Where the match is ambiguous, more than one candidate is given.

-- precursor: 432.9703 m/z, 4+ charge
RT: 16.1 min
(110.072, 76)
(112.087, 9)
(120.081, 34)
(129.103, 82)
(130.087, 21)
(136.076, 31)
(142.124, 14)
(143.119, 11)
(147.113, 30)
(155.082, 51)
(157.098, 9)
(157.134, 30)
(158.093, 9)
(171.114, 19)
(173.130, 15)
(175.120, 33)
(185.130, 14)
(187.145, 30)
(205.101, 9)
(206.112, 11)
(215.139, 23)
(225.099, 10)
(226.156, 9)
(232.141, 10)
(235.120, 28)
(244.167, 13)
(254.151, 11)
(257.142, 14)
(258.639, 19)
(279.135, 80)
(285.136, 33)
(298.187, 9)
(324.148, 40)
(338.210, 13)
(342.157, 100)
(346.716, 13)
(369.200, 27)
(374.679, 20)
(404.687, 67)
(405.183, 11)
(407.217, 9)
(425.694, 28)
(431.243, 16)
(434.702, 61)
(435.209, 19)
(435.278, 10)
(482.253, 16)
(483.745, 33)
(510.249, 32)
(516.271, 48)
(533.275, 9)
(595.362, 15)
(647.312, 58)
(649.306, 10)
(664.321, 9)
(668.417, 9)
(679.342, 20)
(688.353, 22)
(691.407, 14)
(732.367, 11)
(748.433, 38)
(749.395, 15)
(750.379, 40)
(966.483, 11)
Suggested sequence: HFGPAPGVPHSHTKPY
Match probability: 0.99
PTMs: none
Monoisotopic mass: 1727.8532 Da
Matched intensity: 35%
Cleavages seen: 7 of 15
Termini: one end was not made by the enzyme
Order taken from the database: H1-F2, P4-A5, P6-G7, P9-H10, S11-K14, P15-Y16
Peak labels: 110.07 is imm. H, 120.08 is imm. F, 136.08 is imm. Y, 254.15 is internal PGV, 257.14 is a2, 279.14 is y2, 285.14 is b2, 324.15 is b3-H2O, 342.16 is b3, 407.22 is y11+++, 482.25 is y14+++, 483.75 is y8++, 510.25 is b5, 533.28 is y9++, 664.32 is b7, 688.35 is internal PHSHTK, 732.37 is y6, 966.48 is y8

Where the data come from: The peptides come from proteins digested with trypsin. The technique used to fragment the peptides was HCD.